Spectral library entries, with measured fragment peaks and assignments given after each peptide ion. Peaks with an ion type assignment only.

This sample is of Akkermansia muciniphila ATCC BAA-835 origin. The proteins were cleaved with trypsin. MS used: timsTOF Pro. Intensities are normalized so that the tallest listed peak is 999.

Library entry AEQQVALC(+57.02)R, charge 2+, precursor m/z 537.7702
mz: 519.266; h: 999; ion: y4
mz: 618.334; h: 822; ion: y5
mz: 746.396; h: 702; ion: y6
mz: 874.452; h: 547; ion: y7
mz: 448.232; h: 358; ion: y3
mz: 857.412; h: 299; ion: y7-17
mz: 457.204; h: 156; ion: b4
mz: 335.146; h: 144; ion: y2
mz: 329.146; h: 138; ion: b3
mz: 556.268; h: 99; ion: b5
mz: 729.367; h: 70; ion: y6-17
mz: 440.179; h: 67; ion: b4-17
mz: 528.277; h: 53; ion: a5
mz: 601.306; h: 46; ion: y5-17
mz: 502.247; h: 36; ion: y8^2+
Confidence in the match: 99%

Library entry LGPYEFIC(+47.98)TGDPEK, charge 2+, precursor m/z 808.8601
mz: 373.209; h: 999; ion: y3
mz: 820.421; h: 736; ion: b7
mz: 797.296; h: 668; ion: y7
mz: 545.253; h: 582; ion: y5
mz: 560.270; h: 420; ion: b5
mz: 707.338; h: 371; ion: b6
mz: 646.301; h: 338; ion: y6
mz: 488.233; h: 141; ion: y4
mz: 792.422; h: 133; ion: a7
mz: 910.377; h: 121; ion: y8
mz: 431.228; h: 112; ion: b4
mz: 542.261; h: 105; ion: b5-18
mz: 403.231; h: 105; ion: a4
mz: 1072.471; h: 91; ion: b9
mz: 1057.447; h: 88; ion: y9
mz: 799.848; h: 85; ion: precursor-18^2+
mz: 532.273; h: 84; ion: a5
mz: 537.229; h: 84; ion: internal-PYEF
mz: 650.312; h: 78; ion: internal-PYEFI
mz: 971.408; h: 74; ion: b8
mz: 447.185; h: 69; ion: y8-17^2+
mz: 276.158; h: 58; ion: y2
mz: 779.282; h: 51; ion: y7-18
mz: 318.146; h: 48; ion: internal-GPY
mz: 355.193; h: 32; ion: y3-18
mz: 233.128; h: 32; ion: internal-PY-28
mz: 1186.493; h: 28; ion: y10
mz: 261.125; h: 22; ion: internal-PY
mz: 1044.463; h: 20; ion: a9
Confidence in the match: 90%

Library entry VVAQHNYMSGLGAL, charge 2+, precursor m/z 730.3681
mz: 1257.602; h: 999; ion: b12
mz: 811.394; h: 364; ion: y8
mz: 1087.492; h: 335; ion: b10
mz: 664.825; h: 253; ion: b13^2+
mz: 621.293; h: 219; ion: b12-17^2+ iso1
mz: 620.794; h: 165; ion: b12-17^2+
mz: 535.294; h: 147; ion: b5
mz: 648.333; h: 141; ion: y7
mz: 373.242; h: 127; ion: y4
mz: 632.314; h: 104; ion: b6-17
mz: 535.248; h: 102; ion: b10-18^2+
mz: 430.265; h: 89; ion: y5
mz: 517.296; h: 81; ion: y6
mz: 260.163; h: 68; ion: y3
Confidence in the match: 99%

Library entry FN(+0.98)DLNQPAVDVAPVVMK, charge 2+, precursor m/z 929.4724
mz: 1857.936; h: 999; ion: precursor
mz: 733.312; h: 142; ion: b6
mz: 716.284; h: 90; ion: b6-17
mz: 1125.639; h: 76; ion: y11
mz: 573.342; h: 73; ion: y5
mz: 605.252; h: 63; ion: b5
mz: 858.471; h: 47; ion: y8
mz: 644.379; h: 40; ion: y6
mz: 463.216; h: 37; ion: a4
mz: 588.229; h: 36; ion: b5-17
mz: 377.221; h: 32; ion: y3
mz: 278.158; h: 20; ion: y2
mz: 743.444; h: 18; ion: y7
mz: 491.208; h: 16; ion: b4
mz: 378.131; h: 14; ion: b3
mz: 344.144; h: 12; ion: internal-N(+0.98)DL
Confidence in the match: 95%